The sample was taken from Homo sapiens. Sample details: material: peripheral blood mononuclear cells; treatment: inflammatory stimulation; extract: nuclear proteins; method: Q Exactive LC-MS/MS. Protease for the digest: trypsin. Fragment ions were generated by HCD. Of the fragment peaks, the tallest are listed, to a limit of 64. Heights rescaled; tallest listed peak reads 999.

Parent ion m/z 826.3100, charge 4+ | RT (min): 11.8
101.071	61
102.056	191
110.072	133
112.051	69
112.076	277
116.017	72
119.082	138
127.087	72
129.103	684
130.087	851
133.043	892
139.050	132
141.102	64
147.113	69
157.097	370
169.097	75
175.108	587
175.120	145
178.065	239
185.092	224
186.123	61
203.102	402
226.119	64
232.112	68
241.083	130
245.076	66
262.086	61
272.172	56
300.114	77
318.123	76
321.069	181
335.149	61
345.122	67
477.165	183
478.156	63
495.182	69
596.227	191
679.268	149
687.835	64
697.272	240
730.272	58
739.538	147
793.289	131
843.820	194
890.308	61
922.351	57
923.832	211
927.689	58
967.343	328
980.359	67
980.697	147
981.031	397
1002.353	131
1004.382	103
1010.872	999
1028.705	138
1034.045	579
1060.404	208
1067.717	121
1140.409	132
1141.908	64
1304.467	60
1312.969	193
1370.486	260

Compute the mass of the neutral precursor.
From (m/z − 1.00728) × 4 we get 3301.211 Da.

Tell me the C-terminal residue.
It is arginine (R).

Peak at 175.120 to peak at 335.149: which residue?
Here the gap is 160.029, a match for cysteine (C) with carbamidomethylation with its residue mass of 160.031.

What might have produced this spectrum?
TTC(+57.02)C(+57.02)RPSC(+57.02)C(+57.02)VSSC(+57.02)C(+57.02)RPQC(+57.02)C(+57.02)QTTC(+57.02)C(+57.02)R (prob. 99%)

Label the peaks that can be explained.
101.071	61 [imm. Q]
102.056	191 [unassigned]
110.072	133 [unassigned]
112.051	69 [unassigned]
112.076	277 [unassigned]
116.017	72 [unassigned]
119.082	138 [unassigned]
127.087	72 [unassigned]
129.103	684 [unassigned]
130.087	851 [unassigned]
133.043	892 [imm. C(cam)]
139.050	132 [unassigned]
141.102	64 [unassigned]
147.113	69 [unassigned]
157.097	370 [unassigned]
169.097	75 [unassigned]
175.108	587 [a2]
175.120	145 [y1]
178.065	239 [unassigned]
185.092	224 [b2-18]
186.123	61 [unassigned]
203.102	402 [b2]
226.119	64 [internal PQ]
232.112	68 [unassigned]
241.083	130 [unassigned]
245.076	66 [unassigned]
262.086	61 [internal TC(+57.02)]
272.172	56 [unassigned]
300.114	77 [unassigned]
318.123	76 [y2-17]
321.069	181 [internal C(+57.02)C(+57.02)]
335.149	61 [y2]
345.122	67 [b3-18]
477.165	183 [unassigned]
478.156	63 [y3-17]
495.182	69 [y3]
596.227	191 [y4]
679.268	149 [b5]
687.835	64 [unassigned]
697.272	240 [y5]
730.272	58 [unassigned]
739.538	147 [unassigned]
793.289	131 [unassigned]
843.820	194 [y12^2+]
890.308	61 [unassigned]
922.351	57 [unassigned]
923.832	211 [y13^2+]
927.689	58 [unassigned]
967.343	328 [y14^2+]
980.359	67 [unassigned]
980.697	147 [y22^3+]
981.031	397 [y22^3+ isotope]
1002.353	131 [y15-17^2+]
1004.382	103 [unassigned]
1010.872	999 [y15^2+]
1028.705	138 [unassigned]
1034.045	579 [y23^3+]
1060.404	208 [y16^2+]
1067.717	121 [y24^3+]
1140.409	132 [y17^2+]
1141.908	64 [unassigned]
1304.467	60 [unassigned]
1312.969	193 [unassigned]
1370.486	260 [y10]

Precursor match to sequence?
Error in ppm: +3.8 (calculated m/z 826.3068).

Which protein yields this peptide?
Keratin-associated protein 4-4 (KRTAP4-4, Q9BYR3), residues 33 to 57.

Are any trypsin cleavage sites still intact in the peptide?
No, none.